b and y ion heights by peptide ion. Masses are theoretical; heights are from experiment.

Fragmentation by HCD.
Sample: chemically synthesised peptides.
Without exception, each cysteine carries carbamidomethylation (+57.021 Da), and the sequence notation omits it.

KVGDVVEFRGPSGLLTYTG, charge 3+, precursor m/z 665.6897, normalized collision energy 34
{177.087, 100} = y2
{228.171, 10} = b2
{285.192, 3} = b3
{340.150, 10} = y3
{400.219, 16} = b4
{499.287, 10} = b5
{515.788, 3} = b9²⁺
{598.356, 7} = b6
{636.341, 7} = b12²⁺
{664.852, 40} = b13²⁺
{721.394, 98} = b14²⁺
{727.398, 6} = b7
{748.891, 4} = y14²⁺
{777.936, 59} = b15²⁺
{798.425, 2} = y15²⁺
{828.459, 51} = b16²⁺
{909.991, 9} = b17²⁺
{1030.568, 4} = b9
{1328.696, 2} = b13

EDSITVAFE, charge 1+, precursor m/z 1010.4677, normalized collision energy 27
{148.060, 15} = y1
{245.077, 19} = b2
{295.129, 100} = y2
{332.109, 74} = b3
{366.166, 51} = y3
{445.193, 67} = b4
{465.234, 31} = y4
{546.241, 89} = b5
{566.282, 44} = y5
{645.309, 87} = b6
{679.366, 4} = y6
{716.346, 84} = b7
{863.415, 22} = b8

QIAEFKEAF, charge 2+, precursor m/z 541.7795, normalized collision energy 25
{166.086, 62} = y1
{237.123, 19} = y2
{242.150, 35} = b2
{313.187, 6} = b3
{366.166, 3} = y3
{385.690, 2} = y6²⁺
{421.208, 16} = y7²⁺
{423.721, 1} = b7²⁺
{442.230, 3} = b4
{459.240, 9} = b8²⁺
{477.750, 1} = y8²⁺
{494.261, 33} = y4
{589.298, 3} = b5
{641.329, 79} = y5
{717.393, 1} = b6
{770.372, 32} = y6
{841.409, 100} = y7
{846.436, 3} = b7
{917.473, 6} = b8
{954.493, 5} = y8

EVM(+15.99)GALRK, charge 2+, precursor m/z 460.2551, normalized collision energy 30
{147.113, 26} = y1
{229.118, 17} = b2
{244.171, 1} = y4²⁺
{272.682, 4} = y5²⁺
{303.214, 11} = y2
{346.200, 64} = y6²⁺
{376.154, 4} = b3
{395.734, 16} = y7²⁺
{416.298, 18} = y3
{487.335, 13} = y4
{544.357, 100} = y5
{691.392, 58} = y6

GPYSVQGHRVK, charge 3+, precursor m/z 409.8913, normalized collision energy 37
{147.113, 11} = y1
{155.081, 51} = b2
{246.181, 6} = y2
{270.174, 6} = y4²⁺
{298.685, 5} = y5²⁺
{318.145, 2} = b3
{362.714, 16} = y6²⁺
{402.282, 20} = y3
{405.177, 1} = b4
{412.248, 17} = y7²⁺
{455.764, 32} = y8²⁺
{537.296, 19} = y9²⁺
{539.341, 22} = y4
{585.823, 1} = y10²⁺
{596.363, 100} = y5
{724.421, 71} = y6
{823.490, 18} = y7
{910.522, 16} = y8
{1073.585, 1} = y9

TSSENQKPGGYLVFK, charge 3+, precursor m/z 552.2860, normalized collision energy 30
{147.113, 12} = y1
{189.087, 38} = b2
{294.181, 27} = y2
{393.250, 8} = y3
{405.162, 1} = b4
{440.750, 25} = y8²⁺
{504.797, 8} = y9²⁺
{506.334, 5} = y4
{519.205, 1} = b5
{568.827, 3} = y10²⁺
{625.848, 28} = y11²⁺
{647.263, 1} = b6
{669.397, 1} = y5
{690.370, 19} = y12²⁺
{726.419, 4} = y6
{733.886, 85} = y13²⁺
{777.402, 43} = y14²⁺
{783.440, 10} = y7
{880.493, 100} = y8
{1008.588, 10} = y9

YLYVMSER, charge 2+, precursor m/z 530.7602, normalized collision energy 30
{175.119, 5} = y1
{277.155, 29} = b2
{304.162, 1} = y2
{391.194, 8} = y3
{392.687, 1} = y6²⁺
{440.218, 6} = b3
{522.234, 29} = y4
{539.286, 1} = b4
{621.302, 32} = y5
{784.366, 100} = y6
{897.450, 10} = y7

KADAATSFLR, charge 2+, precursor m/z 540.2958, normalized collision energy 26
{175.119, 10} = y1
{200.139, 17} = b2
{288.203, 2} = y2
{315.166, 20} = b3
{386.203, 9} = b4
{435.271, 3} = y3
{457.241, 9} = b5
{522.303, 12} = y4
{558.288, 2} = b6
{623.351, 29} = y5
{694.388, 34} = y6
{765.425, 46} = y7
{792.389, 2} = b8
{880.452, 90} = y8
{905.473, 6} = b9
{951.489, 100} = y9

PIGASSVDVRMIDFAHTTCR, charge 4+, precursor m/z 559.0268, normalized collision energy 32
{175.119, 16} = y1
{211.144, 35} = b2
{268.166, 14} = b3
{335.150, 3} = y2
{337.656, 45} = y5²⁺
{339.203, 9} = b4
{373.174, 8} = y6²⁺
{426.235, 2} = b5
{436.197, 19} = y3
{446.708, 30} = y7²⁺
{502.915, 62} = y12³⁺
{537.245, 70} = y4
{541.257, 2} = y13³⁺
{557.290, 2} = b11²⁺
{566.287, 3} = b16³⁺
{603.291, 2} = y15³⁺
{626.284, 12} = y10²⁺
{632.301, 37} = y16³⁺
{655.980, 15} = y17³⁺
{671.345, 10} = b13²⁺
{674.304, 33} = y5
{674.988, 100} = y18³⁺
{704.335, 4} = y11²⁺
{712.682, 18} = y19³⁺
{727.362, 16} = b8
{744.879, 4} = b14²⁺
{745.341, 15} = y6
{753.869, 37} = y12²⁺
{811.382, 27} = y13²⁺
{826.430, 19} = b9
{860.917, 18} = y14²⁺
{892.409, 13} = y7
{904.433, 19} = y15²⁺
{947.949, 45} = y16²⁺
{983.467, 8} = y17²⁺
{1007.436, 6} = y8
{1011.978, 30} = y18²⁺

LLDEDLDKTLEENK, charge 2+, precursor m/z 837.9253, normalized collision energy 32
{147.113, 39} = y1
{227.175, 78} = b2
{261.156, 100} = y2
{342.202, 68} = b3
{390.198, 38} = y3
{431.237, 3} = y7²⁺
{471.245, 14} = b4
{488.751, 3} = y8²⁺
{519.241, 44} = y4
{522.266, 2} = b9²⁺
{545.293, 12} = y9²⁺
{586.272, 51} = b5
{602.806, 18} = y10²⁺
{632.325, 43} = y5
{667.328, 46} = y11²⁺
{699.356, 11} = b6
{724.841, 100} = y12²⁺
{733.373, 68} = y6
{781.383, 69} = y13²⁺
{814.383, 17} = b7
{861.468, 64} = y7
{942.478, 9} = b8
{976.495, 63} = y8
{1043.526, 23} = b9
{1089.579, 43} = y9
{1156.610, 9} = b10
{1204.606, 47} = y10
{1285.652, 17} = b11
{1333.648, 26} = y11
{1414.695, 12} = b12
{1448.675, 81} = y12
{1528.738, 4} = b13
{1561.759, 7} = y13

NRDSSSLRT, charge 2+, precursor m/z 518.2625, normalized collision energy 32
{120.066, 46} = y1
{271.151, 31} = b2
{380.683, 10} = b7²⁺
{386.178, 32} = b3
{389.251, 9} = y3
{458.733, 100} = b8²⁺
{476.283, 9} = y4
{560.242, 12} = b5
{563.315, 12} = y5
{647.274, 38} = b6
{650.347, 53} = y6
{760.358, 51} = b7
{765.374, 70} = y7